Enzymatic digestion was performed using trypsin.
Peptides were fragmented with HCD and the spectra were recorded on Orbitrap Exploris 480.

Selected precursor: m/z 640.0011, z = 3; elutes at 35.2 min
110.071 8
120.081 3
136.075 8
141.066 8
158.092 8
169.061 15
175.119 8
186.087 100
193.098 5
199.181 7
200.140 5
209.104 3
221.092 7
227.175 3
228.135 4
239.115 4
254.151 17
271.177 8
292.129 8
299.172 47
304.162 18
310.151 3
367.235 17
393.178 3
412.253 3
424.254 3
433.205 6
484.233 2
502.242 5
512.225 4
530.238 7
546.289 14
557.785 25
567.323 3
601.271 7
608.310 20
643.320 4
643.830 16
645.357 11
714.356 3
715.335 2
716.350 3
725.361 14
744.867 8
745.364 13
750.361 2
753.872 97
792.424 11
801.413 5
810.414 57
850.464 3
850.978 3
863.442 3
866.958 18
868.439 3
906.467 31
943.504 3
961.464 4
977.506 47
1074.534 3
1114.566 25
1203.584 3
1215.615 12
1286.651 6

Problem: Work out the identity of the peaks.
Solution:
* 175.119 = y1 +R
* 304.162 = y2 +E
* 433.205 = y3 +E
* 546.289 = y4 +L
* 645.357 = y5 +V
* 792.424 = y6 +F
* 906.467 = y7 +N
* 977.506 = y8 +A
* 1114.566 = y9 +H
* 557.785 = y9^2
* 1215.615 = y10 +T
* 608.310 = y10^2
* 1286.651 = y11 +A
* 643.830 = y11^2
* 725.361 = y12^2 +Y
* 753.872 = y13^2 +G
* 810.414 = y14^2 +L
* 866.958 = y15^2 +L
* 186.087 = b2 +AN
* 299.172 = b3 +L
* 412.253 = b4 +L
* 716.350 = y12-H2O^2
* 744.867 = y13-H2O^2
* 745.364 = y13-NH3^2
* 801.413 = y14-H2O^2
* 169.061 = b2-NH3
* 863.442 = b16-H2O^2
* 158.092 = a2
* 271.177 = a3
* 193.098 = internal GY-CO
* 199.181 = internal LL-CO
* 200.140 = internal NL-CO
* 209.104 = internal HA
* 221.092 = internal GY
* 227.175 = internal LL
* 228.135 = internal NL
* 239.115 = internal TH
* 292.129 = internal GYA
* 310.151 = internal ATH
* 393.178 = internal GYAT
* 110.071 = immonium H
* 120.081 = immonium F
* 136.075 = immonium Y

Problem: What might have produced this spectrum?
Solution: ANLLGYATHANFVLEER, probability 99%

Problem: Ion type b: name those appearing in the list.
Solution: b2, b3 and b4.

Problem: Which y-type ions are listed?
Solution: y1, y2, y3, y4, y5, y6, y7, y8, y9, y10, y11, y12, y13, y14 and y15.

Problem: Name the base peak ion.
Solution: That peak, m/z 186.087, is b2: the first 2 residues (AN), charge 1+.

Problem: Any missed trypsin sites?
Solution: None present.